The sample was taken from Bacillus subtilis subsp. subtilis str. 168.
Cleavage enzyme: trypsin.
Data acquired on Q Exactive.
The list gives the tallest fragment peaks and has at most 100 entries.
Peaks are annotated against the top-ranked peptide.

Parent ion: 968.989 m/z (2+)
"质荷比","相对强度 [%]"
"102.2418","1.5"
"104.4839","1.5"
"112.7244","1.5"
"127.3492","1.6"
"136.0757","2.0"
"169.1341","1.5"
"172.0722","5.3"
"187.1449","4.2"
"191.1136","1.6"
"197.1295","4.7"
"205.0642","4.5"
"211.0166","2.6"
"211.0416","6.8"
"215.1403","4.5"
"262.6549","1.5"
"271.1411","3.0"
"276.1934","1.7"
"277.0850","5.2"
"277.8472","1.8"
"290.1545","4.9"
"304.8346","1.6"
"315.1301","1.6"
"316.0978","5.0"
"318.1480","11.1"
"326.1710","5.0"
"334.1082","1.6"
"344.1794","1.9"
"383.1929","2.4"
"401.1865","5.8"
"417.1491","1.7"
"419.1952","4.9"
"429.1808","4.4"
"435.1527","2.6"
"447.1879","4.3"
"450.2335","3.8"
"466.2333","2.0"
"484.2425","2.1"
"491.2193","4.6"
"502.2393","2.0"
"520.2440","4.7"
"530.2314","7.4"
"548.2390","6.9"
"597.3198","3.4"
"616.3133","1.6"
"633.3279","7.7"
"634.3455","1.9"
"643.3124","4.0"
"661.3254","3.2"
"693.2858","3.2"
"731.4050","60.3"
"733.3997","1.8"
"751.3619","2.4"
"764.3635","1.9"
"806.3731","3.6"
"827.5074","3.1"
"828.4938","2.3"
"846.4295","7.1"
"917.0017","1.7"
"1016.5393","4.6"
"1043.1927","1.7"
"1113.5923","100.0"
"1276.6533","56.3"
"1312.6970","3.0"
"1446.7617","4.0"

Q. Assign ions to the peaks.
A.
450.2335 y4
634.3455 y6
731.4050 y7
846.4295 y8
1016.5393 y10
1113.5923 y11
1276.6533 y12
1446.7617 y14
215.1403 b2
344.1794 b3
491.2193 b4
548.2390 b5
661.3254 b6
197.1295 b2-H2O
326.1710 b3-H2O
484.2425 b5-CH4SO
530.2314 b5-H2O
643.3124 b6-H2O
806.3731 b7-H2O
187.1449 a2
520.2440 a5
633.3279 a6
205.0642 internal M(+15.99)G
277.0850 internal EM(+15.99)
316.0978 internal EM(+15.99)G-H2O
318.1480 internal M(+15.99)GI
334.1082 internal EM(+15.99)G
383.1929 internal PAVD
435.1527 internal TEM(+15.99)G
136.0757 Y immonium

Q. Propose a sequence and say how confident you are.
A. LTEM(+15.99)GIYPAVDPLASTSR [99%]

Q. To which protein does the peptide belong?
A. ATP synthase subunit beta (atpD, P37809), residues 335 to 352.

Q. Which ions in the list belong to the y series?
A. y4, y6, y7, y8, y10, y11, y12 and y14.

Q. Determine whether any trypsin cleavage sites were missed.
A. No site was missed.

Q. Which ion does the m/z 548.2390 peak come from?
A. The peak at m/z 548.2390 is assigned to b5, which represents the first 5 residues (LTEMG), charge 1+.